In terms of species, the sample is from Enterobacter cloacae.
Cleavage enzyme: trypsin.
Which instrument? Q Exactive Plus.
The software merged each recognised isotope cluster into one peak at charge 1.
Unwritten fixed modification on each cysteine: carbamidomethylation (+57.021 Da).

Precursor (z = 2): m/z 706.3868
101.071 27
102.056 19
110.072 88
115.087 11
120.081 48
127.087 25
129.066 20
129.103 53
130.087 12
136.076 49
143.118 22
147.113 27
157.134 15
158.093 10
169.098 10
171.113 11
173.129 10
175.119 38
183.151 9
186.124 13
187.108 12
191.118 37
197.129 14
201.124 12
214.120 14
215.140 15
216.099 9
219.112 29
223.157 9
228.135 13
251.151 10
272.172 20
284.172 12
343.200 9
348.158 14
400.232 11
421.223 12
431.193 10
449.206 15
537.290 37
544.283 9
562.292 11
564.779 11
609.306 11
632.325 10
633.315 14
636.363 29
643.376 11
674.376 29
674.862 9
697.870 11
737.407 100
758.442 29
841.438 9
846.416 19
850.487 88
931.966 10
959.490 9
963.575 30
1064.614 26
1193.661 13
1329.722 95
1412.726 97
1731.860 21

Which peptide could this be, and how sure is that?
AFETLLTVHQPR 0.99

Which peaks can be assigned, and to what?
y_1 +R = 175.119, y_2 +P = 272.172, y_3 +Q = 400.232, y_4 +H = 537.290, y_5 +V = 636.363, y_6 +T = 737.407, y_7 +L = 850.487, y_8 +L = 963.575, y_9 +T = 1064.614, y_10 +E = 1193.661, b_2 +AF = 219.112, b_3 +E = 348.158, b_4 +T = 449.206, b_5 +L = 562.292, y_1-NH3 = 158.093, b_4-H2O = 431.193, b_5-H2O = 544.283, a_2 = 191.118, precursor-NH3^2 = 697.870, internal TV-CO = 173.129, internal TL-H2O = 197.129, internal TV = 201.124, internal TL = 215.140, Q immonium = 101.071, E immonium = 102.056, H immonium = 110.072, F immonium = 120.081

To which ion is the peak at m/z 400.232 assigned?
mz=400.232; ion=y_3; description=the last 3 residues (QPR), charge 1+